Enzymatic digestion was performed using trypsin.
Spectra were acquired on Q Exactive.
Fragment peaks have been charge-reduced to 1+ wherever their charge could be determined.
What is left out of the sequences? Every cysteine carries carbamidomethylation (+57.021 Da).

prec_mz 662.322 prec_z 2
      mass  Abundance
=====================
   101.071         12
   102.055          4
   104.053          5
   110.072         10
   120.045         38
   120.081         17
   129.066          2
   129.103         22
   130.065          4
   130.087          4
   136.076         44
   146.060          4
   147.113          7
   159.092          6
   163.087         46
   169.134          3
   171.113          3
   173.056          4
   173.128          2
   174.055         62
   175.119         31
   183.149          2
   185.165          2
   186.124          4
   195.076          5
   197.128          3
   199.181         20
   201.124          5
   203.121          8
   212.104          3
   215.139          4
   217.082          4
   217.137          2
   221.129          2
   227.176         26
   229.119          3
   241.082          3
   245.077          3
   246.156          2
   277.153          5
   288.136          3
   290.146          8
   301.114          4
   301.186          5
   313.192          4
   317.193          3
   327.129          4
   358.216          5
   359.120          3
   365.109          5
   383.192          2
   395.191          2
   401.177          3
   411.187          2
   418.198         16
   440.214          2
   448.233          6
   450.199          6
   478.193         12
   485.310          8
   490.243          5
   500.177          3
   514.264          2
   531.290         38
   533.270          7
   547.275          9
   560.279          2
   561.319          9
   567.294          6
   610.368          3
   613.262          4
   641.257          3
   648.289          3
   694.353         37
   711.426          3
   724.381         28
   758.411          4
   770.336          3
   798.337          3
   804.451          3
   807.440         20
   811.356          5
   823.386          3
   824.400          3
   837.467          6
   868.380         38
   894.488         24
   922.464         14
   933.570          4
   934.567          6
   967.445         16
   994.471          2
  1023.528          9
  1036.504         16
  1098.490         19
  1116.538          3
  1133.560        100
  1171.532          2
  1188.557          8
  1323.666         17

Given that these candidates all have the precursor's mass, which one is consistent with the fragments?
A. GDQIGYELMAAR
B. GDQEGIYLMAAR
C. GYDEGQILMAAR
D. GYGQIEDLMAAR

B fits best. b and y ions with a match: 8 for A, 11 for B, 5 for C and 6 for D.

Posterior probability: 99%
Peak annotations:
mz,ion
136.076,Y immonium
175.119,y1
724.381,y6
894.488,y8
101.071,Q immonium
1023.528,y9
561.319,y5
448.233,y4
837.467,y7
567.294,y10-H2O^2
104.053,M immonium
173.056,b2
301.114,b3
102.055,E immonium
317.193,y3
246.156,y2